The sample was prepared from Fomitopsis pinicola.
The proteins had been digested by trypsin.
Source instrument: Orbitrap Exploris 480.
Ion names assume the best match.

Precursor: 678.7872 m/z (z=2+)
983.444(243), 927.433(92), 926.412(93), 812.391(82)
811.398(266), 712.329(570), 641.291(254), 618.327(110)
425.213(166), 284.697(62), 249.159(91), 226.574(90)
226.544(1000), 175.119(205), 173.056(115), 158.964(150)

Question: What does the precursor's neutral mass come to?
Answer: Subtract 1.00728 from the m/z and multiply the result by 2: 1355.560 Da.

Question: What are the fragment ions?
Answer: {"y1 +R": 175.119, "y3 +SY": 425.213, "y5 +TD": 641.291, "y6 +A": 712.329, "y7 +V": 811.398, "y8 +D": 926.412, "y9 +G": 983.444, "b2 +DG": 173.056}

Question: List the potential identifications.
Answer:
1. DGSNGDVATDSYR, probability 0.99

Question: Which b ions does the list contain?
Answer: b2.

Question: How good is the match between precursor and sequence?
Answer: m/z calculated: 678.7868. Resulting error: +0.7 ppm.

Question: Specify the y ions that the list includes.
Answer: y1, y3, y5, y6, y7, y8 and y9.

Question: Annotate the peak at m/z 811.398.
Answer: You are looking at y7 at m/z 811.398, which corresponds to the last 7 residues (VATDSYR), charge 1+.